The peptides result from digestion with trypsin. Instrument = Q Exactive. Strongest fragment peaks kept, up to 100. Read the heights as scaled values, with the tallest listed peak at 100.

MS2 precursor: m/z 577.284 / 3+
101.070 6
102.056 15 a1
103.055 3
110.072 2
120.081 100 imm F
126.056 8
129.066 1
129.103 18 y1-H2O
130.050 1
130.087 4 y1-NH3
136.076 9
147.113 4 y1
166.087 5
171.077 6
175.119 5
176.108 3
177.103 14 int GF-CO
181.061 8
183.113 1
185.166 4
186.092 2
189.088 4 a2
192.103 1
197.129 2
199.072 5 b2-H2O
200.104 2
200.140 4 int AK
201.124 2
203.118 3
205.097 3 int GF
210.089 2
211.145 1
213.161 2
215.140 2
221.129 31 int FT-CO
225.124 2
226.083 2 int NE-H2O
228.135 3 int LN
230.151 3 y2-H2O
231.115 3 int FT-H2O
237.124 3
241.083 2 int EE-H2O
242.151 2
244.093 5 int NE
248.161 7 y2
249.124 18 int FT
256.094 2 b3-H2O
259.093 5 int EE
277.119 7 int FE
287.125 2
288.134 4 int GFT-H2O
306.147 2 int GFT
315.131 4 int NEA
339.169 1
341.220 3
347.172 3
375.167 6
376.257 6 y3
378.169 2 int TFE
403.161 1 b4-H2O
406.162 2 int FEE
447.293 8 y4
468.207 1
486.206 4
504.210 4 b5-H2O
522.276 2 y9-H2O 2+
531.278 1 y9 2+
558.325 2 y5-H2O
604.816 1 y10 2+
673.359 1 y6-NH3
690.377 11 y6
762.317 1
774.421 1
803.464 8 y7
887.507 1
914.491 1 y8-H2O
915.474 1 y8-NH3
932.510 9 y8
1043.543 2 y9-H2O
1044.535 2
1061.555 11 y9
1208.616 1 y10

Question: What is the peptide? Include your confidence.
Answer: ESGFTFEELNEAKTK - 99%

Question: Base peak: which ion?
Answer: At m/z 120.081 the ion is imm F, which denotes the immonium ion of phenylalanine.

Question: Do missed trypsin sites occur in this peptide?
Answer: The peptide has 1, after K13.

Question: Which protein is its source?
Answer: Glutamate dehydrogenase (HMPREF9195_02299, A0AA87NKC4, Treponema medium), residues 256 to 270.

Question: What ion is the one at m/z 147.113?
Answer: mz=147.113; ion=y1; description=the last residue (K), charge 1+